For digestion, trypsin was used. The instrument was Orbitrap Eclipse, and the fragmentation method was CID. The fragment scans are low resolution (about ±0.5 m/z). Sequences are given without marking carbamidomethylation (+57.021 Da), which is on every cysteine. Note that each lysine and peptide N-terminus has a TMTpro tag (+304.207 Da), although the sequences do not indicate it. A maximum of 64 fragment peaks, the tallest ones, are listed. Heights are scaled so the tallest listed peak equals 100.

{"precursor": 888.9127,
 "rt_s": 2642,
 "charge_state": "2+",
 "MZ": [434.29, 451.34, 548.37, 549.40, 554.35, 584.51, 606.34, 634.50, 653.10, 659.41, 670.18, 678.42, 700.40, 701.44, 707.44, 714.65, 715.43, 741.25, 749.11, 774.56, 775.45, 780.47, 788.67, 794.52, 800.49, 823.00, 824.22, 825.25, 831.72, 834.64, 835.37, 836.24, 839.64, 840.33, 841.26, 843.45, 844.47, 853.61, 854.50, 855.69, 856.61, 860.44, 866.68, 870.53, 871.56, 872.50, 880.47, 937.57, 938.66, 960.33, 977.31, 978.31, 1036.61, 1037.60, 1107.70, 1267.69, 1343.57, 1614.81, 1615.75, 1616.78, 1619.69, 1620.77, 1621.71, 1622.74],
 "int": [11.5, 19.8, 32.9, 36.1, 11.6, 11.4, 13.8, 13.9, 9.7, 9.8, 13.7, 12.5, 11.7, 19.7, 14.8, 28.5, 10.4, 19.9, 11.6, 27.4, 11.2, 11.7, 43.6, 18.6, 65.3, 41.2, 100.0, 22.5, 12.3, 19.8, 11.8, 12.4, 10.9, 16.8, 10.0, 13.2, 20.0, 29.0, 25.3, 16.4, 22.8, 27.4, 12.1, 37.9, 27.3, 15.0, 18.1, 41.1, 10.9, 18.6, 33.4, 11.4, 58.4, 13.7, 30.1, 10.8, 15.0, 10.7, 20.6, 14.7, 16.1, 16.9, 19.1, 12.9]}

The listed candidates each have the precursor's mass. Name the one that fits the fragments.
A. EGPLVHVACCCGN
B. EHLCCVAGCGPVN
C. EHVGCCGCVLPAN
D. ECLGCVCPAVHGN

Choice A (EGPLVHVACCCGN). Count the b and y ions that match: 17 for A, 4 for B, 5 for C and 6 for D.

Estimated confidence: 99%
Ions assigned:
- y5, 670.18
- y6, 741.25
- y7, 840.33
- y8, 977.31
- y12, 1343.57
- b1, 434.29
- b4, 701.44
- b5, 800.49
- b6, 937.57
- b7, 1036.61
- b8, 1107.70
- b8^2, 554.35
- b9, 1267.69
- b9^2, 634.50
- b11^2, 794.52
- b12^2, 823.00
- y8-17, 960.33
- y7 isotope, 841.26
- b6 isotope, 938.66
- y8 isotope, 978.31
- b7 isotope, 1037.60